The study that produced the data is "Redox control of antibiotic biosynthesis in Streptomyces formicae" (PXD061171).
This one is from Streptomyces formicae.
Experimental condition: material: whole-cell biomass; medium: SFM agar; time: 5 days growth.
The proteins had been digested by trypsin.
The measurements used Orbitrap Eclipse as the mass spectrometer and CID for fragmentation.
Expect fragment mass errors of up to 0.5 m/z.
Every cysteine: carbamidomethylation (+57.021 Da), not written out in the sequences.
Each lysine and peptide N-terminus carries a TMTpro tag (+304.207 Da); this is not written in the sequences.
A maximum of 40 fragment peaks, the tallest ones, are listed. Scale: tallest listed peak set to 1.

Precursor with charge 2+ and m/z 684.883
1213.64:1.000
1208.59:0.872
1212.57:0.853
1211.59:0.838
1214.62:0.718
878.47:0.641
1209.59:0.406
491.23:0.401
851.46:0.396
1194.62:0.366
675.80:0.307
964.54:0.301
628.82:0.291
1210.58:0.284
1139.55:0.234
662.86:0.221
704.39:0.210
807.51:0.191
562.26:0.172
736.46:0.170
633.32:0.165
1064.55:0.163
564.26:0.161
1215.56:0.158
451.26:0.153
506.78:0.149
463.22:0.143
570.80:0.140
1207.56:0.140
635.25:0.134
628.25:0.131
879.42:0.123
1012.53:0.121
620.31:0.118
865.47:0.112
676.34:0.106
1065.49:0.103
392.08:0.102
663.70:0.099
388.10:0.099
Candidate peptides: {"WAAAFITER": 0.99}
Modifications: only the fixed ones
Protein match: Mycothiol-dependent maleylpyruvate isomerase metal-binding domain-containing protein (KY5_0860, A0A291Q2Y7)
Taxon: Streptomyces formicae
Order not fixed by the main ion series: T7-E8
Peak annotations:
y8+ 878.47
b1+ 491.23
b5+ 851.46
b8+ 1194.62
precursor-H2O++ 675.80
b6+ 964.54
b4+ 704.39
y7+ 807.51
b2+ 562.26
y6+ 736.46
b3+ 633.32
a1+ 463.22
y8+ M+1 879.42
y3-NH3+ 388.10